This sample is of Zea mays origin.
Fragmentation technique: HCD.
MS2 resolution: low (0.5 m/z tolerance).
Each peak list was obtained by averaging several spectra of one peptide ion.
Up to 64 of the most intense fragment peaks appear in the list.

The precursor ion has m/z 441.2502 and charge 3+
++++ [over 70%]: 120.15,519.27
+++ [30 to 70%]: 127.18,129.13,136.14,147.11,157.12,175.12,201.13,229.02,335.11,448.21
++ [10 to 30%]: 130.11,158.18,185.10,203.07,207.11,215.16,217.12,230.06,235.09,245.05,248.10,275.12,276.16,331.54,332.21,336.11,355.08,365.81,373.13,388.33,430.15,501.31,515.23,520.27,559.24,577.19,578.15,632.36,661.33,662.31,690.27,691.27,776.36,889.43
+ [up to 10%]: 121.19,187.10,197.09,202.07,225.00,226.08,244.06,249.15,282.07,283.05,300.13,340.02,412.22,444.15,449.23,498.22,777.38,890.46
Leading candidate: FGDKEILAISTK
Chance of being right: 0.99
Mods: none | Explained intensity: 44% | Cleavages seen: 7 of 11
Peak assignments: 147.11 -> y1+ | 248.10 -> y2+ | 335.11 -> y3+ | 448.21 -> y4+ | 519.27 -> y5+ | 632.36 -> y6+ | 577.19 -> b5+ | 690.27 -> b6+ | 129.13 -> y1-H2O+ | 373.13 -> y7++ or y10+++ | 430.15 -> b4-H2O+ or y4-H2O+ | 559.24 -> y10++ or b5-H2O+ | 120.15 -> imm. F | 449.23 -> y4+ 13C | 520.27 -> y5+ 13C | 578.15 -> b5+ 13C | 691.27 -> b6+ 13C